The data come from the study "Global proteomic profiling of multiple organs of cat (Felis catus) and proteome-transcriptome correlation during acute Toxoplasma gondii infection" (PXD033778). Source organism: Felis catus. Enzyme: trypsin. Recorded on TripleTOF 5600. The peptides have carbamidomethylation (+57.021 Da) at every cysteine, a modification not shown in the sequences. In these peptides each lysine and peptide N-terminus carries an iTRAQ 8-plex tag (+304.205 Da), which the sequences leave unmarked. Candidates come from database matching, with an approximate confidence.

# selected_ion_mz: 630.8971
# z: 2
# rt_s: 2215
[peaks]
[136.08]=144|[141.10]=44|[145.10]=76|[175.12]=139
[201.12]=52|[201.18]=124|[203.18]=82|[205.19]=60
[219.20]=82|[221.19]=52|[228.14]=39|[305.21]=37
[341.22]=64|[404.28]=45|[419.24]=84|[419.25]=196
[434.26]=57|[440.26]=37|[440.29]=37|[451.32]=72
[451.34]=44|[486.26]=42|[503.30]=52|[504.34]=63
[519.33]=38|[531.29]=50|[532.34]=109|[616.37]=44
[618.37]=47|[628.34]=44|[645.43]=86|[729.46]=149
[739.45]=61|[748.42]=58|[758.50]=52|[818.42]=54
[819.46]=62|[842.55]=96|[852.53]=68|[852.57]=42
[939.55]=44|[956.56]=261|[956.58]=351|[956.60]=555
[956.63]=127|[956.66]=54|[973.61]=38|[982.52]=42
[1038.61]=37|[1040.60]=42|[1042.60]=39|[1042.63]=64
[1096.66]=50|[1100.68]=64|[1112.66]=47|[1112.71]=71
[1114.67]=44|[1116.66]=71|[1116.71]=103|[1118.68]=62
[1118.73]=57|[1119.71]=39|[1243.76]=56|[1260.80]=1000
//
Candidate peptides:
#1 NILLSQLR: confident
Calculated monoisotopic mass: 1259.7868 Da
Error: -5.7 ppm
Explained intensity: 40%
Cleavages seen: 6 of 7
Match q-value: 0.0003
From protein: 2'-5' oligoadenylate synthase (OAS2, A0ABI7Y4I1)
Taxon: Felis catus
Measured neutral mass: 1259.780 Da
Order not fixed by the main ion series: S5-Q6
Labelled peaks: y1 +R 175.12, y4 +SQL 503.30, y5 +L 616.37, y6 +L 729.46, y7 +I 842.55, b1 +N 419.25, b2 +I 532.34, b3 +L 645.43, b4 +L 758.50, b6 +SQ 973.61, y4-NH3 486.26, b6-NH3 956.58, a2 504.34, precursor 1260.80, intact tag 305.21